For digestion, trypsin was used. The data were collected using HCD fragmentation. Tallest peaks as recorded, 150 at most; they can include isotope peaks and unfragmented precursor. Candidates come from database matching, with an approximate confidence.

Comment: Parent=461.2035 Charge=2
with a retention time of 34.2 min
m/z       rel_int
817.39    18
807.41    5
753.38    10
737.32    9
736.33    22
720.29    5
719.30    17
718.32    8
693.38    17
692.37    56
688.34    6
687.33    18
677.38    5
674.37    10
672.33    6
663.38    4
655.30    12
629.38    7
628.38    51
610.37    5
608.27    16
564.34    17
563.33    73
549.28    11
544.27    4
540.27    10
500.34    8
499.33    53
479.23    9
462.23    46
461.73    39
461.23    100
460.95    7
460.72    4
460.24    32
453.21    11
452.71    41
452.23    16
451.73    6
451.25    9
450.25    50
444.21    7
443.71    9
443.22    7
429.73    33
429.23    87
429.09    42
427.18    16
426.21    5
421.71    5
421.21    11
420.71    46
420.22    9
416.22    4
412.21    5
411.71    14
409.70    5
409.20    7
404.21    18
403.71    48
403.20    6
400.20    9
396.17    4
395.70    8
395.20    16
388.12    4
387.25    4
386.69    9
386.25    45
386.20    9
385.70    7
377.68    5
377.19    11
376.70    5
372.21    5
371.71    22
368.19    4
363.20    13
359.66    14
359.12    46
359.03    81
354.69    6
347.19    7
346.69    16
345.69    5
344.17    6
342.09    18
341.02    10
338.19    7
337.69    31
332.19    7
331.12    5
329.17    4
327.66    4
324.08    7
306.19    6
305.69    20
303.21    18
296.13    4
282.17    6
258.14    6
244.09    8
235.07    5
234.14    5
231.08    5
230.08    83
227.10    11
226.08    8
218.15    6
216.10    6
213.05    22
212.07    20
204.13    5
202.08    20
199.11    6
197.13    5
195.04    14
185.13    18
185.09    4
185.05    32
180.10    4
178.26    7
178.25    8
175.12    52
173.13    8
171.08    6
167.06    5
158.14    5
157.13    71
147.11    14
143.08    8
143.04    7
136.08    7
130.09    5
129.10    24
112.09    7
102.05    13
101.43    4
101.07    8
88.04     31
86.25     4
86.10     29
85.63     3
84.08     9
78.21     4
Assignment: SM(ox)FNHNR [highly likely]
PTMs: oxidation on M2; Chemical formula: C37H56N14O12S; Calculated mass: 920.3923 Da; Error: +0.2 ppm; Share of listed intensity explained: 5%; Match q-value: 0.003
Matched peaks: y1 175.12, y3 426.21, y4 540.27, y5 687.33, y5(2+) 344.17, b2 235.07, y3-NH3 409.20, b2-CH4SO 171.08, immonium R-NH3 112.09, y5 M+1 688.34